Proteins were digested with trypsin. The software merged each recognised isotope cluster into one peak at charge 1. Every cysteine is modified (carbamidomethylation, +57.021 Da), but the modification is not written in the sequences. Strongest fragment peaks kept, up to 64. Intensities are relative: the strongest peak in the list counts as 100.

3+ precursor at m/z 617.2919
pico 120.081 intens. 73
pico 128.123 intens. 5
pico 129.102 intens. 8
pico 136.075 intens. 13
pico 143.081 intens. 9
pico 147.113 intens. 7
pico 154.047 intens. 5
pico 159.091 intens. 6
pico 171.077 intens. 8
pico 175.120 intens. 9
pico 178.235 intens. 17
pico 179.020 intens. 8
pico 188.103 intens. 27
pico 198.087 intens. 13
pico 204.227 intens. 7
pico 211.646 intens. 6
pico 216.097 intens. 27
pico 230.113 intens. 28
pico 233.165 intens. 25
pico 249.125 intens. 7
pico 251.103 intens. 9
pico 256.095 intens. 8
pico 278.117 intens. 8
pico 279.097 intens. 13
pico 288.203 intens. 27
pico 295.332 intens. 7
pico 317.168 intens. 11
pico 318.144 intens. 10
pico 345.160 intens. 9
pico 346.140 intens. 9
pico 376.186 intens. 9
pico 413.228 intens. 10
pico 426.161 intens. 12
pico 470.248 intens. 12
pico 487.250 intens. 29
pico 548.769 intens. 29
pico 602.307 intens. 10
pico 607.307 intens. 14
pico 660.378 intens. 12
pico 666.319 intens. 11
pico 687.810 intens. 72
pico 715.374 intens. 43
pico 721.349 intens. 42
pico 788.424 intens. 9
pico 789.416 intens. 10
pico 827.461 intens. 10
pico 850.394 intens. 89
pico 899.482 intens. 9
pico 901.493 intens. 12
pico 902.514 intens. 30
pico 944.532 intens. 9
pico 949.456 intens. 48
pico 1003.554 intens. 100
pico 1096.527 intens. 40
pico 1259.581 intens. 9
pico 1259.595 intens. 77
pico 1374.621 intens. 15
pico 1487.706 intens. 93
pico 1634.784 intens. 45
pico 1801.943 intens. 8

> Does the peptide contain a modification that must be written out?
No, none to report.

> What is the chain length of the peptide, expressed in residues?
Residues: 15.

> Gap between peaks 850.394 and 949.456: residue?
Here the gap is 99.062, a match for valine (V) with its residue mass of 99.068.

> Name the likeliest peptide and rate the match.
NTFIDYFVENHGHTR (0.99)

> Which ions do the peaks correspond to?
175.120 (y1 +R), 413.228 (y3 +HT), 470.248 (y4 +G), 607.307 (y5 +H), 721.349 (y6 +N), 850.394 (y7 +E), 949.456 (y8 +V), 1096.527 (y9 +F), 548.769 (y9 2+), 1259.595 (y10 +Y), 1374.621 (y11 +D), 687.810 (y11 2+), 1487.706 (y12 +I), 1634.784 (y13 +F), 216.097 (b2 +NT), 198.087 (b2-H2O), 345.160 (b3-H2O), 346.140 (b3-NH3), 188.103 (a2), 249.125 (int(TF)), 251.103 (int(DY-CO)), 279.097 (int(DY)), 376.186 (int(FID)), 120.081 (imm F), 136.075 (imm Y)